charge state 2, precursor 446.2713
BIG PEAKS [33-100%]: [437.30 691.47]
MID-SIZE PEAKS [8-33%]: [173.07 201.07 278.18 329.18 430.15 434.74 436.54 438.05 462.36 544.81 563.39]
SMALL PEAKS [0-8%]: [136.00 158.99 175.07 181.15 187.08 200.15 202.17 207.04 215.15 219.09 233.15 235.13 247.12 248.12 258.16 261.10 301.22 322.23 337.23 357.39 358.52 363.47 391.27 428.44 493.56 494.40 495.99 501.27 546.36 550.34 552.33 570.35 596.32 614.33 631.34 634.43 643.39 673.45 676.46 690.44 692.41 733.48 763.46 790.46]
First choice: TVGATALPR[Label:13C(6)], probability 0.99
Modifications: a heavy SILAC label on R9 | Formula: C32[13C]6H68N12O12 | Calculated monoisotopic mass: 890.5281 Da | Precursor mass error: -0.1 ppm | Matched intensity: 67% | Bonds covered: 7 of 8 | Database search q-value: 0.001 | Organism: Homo sapiens | Neutral mass: 890.528 Da | Order not shown by the fragments: T1-V2
Ions assigned: y1 +R[Label:13C(6)] (181.15) | y2 +P (278.18) | y3 +L (391.27) | y4 +A (462.36) | y5 +T (563.39) | y6 +A (634.43) | y7 +G (691.47) | b2 +TV (201.07) | b3 +G (258.16) | b4 +A (329.18) | b5 +T (430.15) | b6 +A (501.27) | b7 +L (614.33) | y5-NH3 (546.36) | y7-H2O (673.45) | b7-H2O (596.32) | a2 (173.07) | a4 (301.22) | parent-H2O++ (437.30) | parent-NH3++ (438.05) | y7 13C (692.41)

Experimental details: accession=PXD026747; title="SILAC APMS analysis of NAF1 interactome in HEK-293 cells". Taxon: Homo sapiens. The sample: strain: Flp-In T-REx 293; material: cells; time: 3 h induction. The digesting enzyme was trypsin. The experiment used LTQ Orbitrap Elite as its mass spectrometer. Fragment tolerance: 0.5 m/z.